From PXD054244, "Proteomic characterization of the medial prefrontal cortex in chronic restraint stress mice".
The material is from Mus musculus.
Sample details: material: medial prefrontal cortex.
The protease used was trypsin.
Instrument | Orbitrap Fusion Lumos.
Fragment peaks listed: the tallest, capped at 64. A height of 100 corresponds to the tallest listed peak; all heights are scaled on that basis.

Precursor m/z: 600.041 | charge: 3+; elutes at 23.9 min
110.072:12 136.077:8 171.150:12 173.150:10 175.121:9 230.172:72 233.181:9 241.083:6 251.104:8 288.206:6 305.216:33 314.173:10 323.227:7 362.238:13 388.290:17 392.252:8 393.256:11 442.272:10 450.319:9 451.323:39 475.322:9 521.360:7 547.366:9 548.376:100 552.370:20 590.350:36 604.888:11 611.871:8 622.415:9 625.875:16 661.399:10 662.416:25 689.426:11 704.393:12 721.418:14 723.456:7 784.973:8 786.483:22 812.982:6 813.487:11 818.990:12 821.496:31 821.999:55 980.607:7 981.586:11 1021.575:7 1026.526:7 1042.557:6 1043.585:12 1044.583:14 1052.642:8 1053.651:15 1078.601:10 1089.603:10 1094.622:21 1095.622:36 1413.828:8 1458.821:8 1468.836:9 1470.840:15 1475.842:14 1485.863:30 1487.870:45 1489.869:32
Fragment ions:
305.216 cleaved tag
362.238 b1
451.323 y1
475.322 b2
548.376 y2
590.350 b3
604.888 y5++
625.875 b6++
661.399 int. NK[+304.2071]N
662.416 y3
704.393 b4
First choice: [+304.2071]-GLDNK[+304.2071]NPK[+304.2071] - 0.99
PTMs: a TMTpro tag on the N-terminus, a TMTpro tag on K5 and a TMTpro tag on K8; Molecular formula: C61[13C]21H139N15[15N]6O22; Calculated monoisotopic mass: 1797.0930 Da; Intensity explained: 28%; Backbone bonds with an ion: 7 of 7; Protein match: Cytoskeleton-associated protein 5 (Ckap5, A2AGT5); Location: 132-139; Measured neutral mass: 1797.101 Da; Order taken from the database: none